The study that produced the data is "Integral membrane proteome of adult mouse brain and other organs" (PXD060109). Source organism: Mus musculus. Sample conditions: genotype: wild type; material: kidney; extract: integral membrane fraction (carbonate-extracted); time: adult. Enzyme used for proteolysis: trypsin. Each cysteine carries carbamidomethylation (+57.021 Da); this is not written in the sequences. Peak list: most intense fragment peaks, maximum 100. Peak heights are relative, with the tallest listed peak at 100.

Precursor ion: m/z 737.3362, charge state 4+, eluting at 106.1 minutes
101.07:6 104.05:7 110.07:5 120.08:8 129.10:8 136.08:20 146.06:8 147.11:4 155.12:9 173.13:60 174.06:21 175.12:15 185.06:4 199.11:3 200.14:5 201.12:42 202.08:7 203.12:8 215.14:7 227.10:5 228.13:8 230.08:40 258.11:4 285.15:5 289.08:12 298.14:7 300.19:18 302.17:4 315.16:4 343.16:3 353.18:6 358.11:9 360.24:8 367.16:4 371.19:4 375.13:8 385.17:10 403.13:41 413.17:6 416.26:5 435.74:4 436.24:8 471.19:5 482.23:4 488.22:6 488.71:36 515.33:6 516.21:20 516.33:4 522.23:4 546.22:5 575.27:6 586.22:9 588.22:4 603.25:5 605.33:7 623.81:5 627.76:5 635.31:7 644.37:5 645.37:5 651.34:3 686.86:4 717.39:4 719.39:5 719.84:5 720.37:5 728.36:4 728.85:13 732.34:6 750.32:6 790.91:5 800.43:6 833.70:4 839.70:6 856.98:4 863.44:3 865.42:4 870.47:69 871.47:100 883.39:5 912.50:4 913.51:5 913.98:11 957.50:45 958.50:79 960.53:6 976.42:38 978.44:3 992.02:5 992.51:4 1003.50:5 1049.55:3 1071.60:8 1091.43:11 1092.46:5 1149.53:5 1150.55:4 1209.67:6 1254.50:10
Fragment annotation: imm(M) at 104.05 | imm(H) at 110.07 | imm(Y) at 136.08 | a2 at 173.13 | y1 at 175.12 | b2 at 201.12 | b3 at 300.19 | int(LDN) at 343.16 | y3 at 360.24 | y8(2+) at 488.71 | int(PSEHA) at 522.23 | y9(2+) at 546.22 | y10(2+) at 627.76 | int(PSEHAI) at 635.31 | y6 at 750.32 | y8 at 976.42 | y9 at 1091.43 | y10 at 1254.50
Putative peptide: SLVMPSEHAILDNDGLYDPECDDKGR (0.90)
Modified residues: only the fixed ones
Chemical formula: C123H192N34O46S2
Calculated mass: 2945.3171 Da
Precursor error: -0.5 ppm
Matched intensity: 26%
Bonds covered: 8 of 25
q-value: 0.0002
Species: Mus musculus
Order taken from the database: S1-L2, M4-L16, P19-E20, C21-D23, K24-G25